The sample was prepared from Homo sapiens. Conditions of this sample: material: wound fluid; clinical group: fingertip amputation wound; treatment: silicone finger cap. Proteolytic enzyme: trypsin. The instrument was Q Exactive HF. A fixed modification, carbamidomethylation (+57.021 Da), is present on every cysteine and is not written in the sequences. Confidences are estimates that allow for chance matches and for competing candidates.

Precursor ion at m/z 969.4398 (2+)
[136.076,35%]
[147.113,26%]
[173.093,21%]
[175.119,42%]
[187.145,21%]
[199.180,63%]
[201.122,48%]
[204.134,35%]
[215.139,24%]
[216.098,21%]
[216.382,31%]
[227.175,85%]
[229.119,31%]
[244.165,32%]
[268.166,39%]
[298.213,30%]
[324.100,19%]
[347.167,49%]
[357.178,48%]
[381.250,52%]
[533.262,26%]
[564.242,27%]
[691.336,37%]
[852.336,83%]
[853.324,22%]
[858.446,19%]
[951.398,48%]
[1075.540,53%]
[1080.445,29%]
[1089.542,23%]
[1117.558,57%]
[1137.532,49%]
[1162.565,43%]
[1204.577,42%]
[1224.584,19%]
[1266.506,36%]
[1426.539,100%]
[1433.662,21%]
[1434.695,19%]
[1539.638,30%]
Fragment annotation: y1 +K at 147.113; y2 +G at 204.134; y5 +CAE at 564.242; y7 +CQ at 852.336; y8 +V at 951.398; y9 +E at 1080.445; y11 +S[Formyl]A at 1266.506; y12 +C at 1426.539; y13 +L at 1539.638; b2 +LL at 227.175; b3 +A at 298.213; b8 at 858.446; b4-18 at 381.250; a2 at 199.180; internal AT at 173.093; internal TL-28 at 187.145; internal EV-28 at 201.122; internal TL at 215.139; internal EV at 229.119
Matches:
  LLATLCS[Formyl]AEVCQCAEGK (confidence 90%)
Modified residues: formylation on S7
Chemical formula: C78H132N22O29S3
Calculated monoisotopic mass: 1936.8693 Da
Error: -2.2 ppm
Explained intensity: 53%
Bonds covered: 11 of 16
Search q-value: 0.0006
Neutral mass: 1936.865 Da
Order taken from the database: S7-A8, C11-Q12, C13-E15